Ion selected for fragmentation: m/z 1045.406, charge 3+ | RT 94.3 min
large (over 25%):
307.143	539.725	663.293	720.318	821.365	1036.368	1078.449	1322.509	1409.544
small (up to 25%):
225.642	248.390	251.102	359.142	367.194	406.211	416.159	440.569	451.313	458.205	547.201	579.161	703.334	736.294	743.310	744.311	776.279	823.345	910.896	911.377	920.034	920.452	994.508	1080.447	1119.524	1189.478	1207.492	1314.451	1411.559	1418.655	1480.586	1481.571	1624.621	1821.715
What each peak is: a2 251.102, y2 307.143, y3 406.211, internal PC[+57.0215]TG 416.159, internal PTC[+57.0215]V 458.205, y9++ 539.725, y5 663.293, y6 720.318, b6 736.294, y7 821.365, y17++ 910.896, y9 1078.449, y10-H2O 1189.478, y10 1207.492, b11 1314.451, y11 1322.509, y12 1409.544, y13 1480.586, y15 1624.621
ID: DYPTC[+57.0215]VSC[+57.0215]GC[+57.0215]NPVGSASDEPC[+57.0215]TGPC[+57.0215]VC[+57.0215]K (confidence 99%)
Molecular formula: C123H192N36O48S6
Calculated monoisotopic mass: 3133.2014 Da
Share of listed intensity explained: 65%
From protein: Laminin subunit alpha-1 (LAMA1, P25391)
Protein positions: 447-474
Stretches of unproven order: D1-V6, S7-N11, P12-V13, G14-S15, P20-C21, P24-C25, C27-K28

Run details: The sample material stems from Homo sapiens. Experimental condition: strain: SKOV3; material: exosomes from cell culture; health: epithelial ovarian cancer; method: Q Exactive LC-MS/MS. Digestion of the proteins employed trypsin. The data were collected using HCD fragmentation.